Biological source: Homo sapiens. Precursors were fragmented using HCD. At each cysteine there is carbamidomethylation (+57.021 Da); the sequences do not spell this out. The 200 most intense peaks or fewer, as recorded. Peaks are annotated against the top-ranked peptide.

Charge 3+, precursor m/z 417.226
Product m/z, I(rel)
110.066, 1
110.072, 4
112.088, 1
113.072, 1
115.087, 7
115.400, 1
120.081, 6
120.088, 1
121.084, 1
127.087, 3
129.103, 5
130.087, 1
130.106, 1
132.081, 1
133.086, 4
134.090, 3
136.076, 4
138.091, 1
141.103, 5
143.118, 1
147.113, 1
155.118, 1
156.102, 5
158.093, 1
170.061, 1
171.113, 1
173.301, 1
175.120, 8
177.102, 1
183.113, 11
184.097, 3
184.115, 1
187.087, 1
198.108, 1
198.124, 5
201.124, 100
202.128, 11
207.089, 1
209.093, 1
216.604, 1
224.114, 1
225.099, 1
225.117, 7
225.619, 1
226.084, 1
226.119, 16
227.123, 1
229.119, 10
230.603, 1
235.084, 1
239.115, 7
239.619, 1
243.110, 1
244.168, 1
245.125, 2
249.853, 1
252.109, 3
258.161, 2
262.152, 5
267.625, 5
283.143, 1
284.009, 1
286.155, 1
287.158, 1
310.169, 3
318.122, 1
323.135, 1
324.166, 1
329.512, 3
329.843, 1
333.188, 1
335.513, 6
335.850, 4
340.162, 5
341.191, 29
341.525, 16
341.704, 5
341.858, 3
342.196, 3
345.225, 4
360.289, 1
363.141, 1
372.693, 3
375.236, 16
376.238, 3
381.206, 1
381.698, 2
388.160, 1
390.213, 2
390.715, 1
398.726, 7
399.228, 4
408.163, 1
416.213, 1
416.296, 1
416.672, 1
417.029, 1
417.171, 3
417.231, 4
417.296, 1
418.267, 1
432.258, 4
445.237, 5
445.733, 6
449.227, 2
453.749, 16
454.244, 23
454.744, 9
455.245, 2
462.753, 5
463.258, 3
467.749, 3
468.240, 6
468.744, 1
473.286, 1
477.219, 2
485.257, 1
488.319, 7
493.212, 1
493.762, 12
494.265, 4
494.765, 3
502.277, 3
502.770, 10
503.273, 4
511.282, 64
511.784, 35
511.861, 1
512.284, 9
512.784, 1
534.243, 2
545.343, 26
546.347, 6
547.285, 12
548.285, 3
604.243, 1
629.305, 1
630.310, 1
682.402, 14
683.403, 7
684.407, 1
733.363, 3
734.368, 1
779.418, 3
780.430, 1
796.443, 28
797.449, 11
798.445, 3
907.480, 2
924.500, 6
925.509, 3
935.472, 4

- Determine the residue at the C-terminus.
  Arginine, written R.

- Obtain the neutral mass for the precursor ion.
  Evaluating 3 × (m/z − 1.00728) gives 1248.656 Da.

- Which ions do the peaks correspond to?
  110.072 immonium H | 112.088 immonium R-NH3 | 143.118 internal GL-CO | 158.093 y1-NH3 | 171.113 internal GL | 175.120 y1 | 198.124 internal PQ-CO | 201.124 a2 | 202.128 a2 13C | 224.114 internal NH-CO | 226.119 internal PQ | 227.123 internal PQ 13C | 229.119 b2 | 243.110 internal QN | 245.125 y2-NH3 | 252.109 internal NH | 262.152 y2 | 333.188 y6-NH3++ | 340.162 internal PQN | 341.191 y9+++ | 341.525 y9+++ 13C | 341.704 y6++ | 341.858 y9+++ 13C2 | 342.196 y9+++ 13C3 | 375.236 y3 | 376.238 y3 13C | 390.213 y7-NH3++ | 390.715 y7-NH3++ 13C | 398.726 y7++ | 399.228 y7++ 13C | 417.231 prec+++ | 453.749 y8-H2O++ | 454.244 y8-NH3++ | 454.744 y8-NH3++ 13C | 455.245 y8-NH3++ 13C2 | 462.753 y8++ | 463.258 y8++ 13C | 477.219 internal PQNH | 488.319 y4 | 502.277 y9-H2O++ | 502.770 y9-NH3++ | 503.273 y9-NH3++ 13C | 511.282 y9++ | 511.784 y9++ 13C | 512.284 y9++ 13C2 | 512.784 y9++ 13C3 | 534.243 internal PQNHG | 545.343 y5 | 546.347 y5 13C | 682.402 y6 | 683.403 y6 13C | 684.407 y6 13C2 | 779.418 y7-NH3 | 796.443 y7 | 797.449 y7 13C | 798.445 y7 13C2 | 907.480 y8-NH3 | 924.500 y8 | 925.509 y8 13C

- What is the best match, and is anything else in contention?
  DLPQNHGLLSR - almost certain, 99%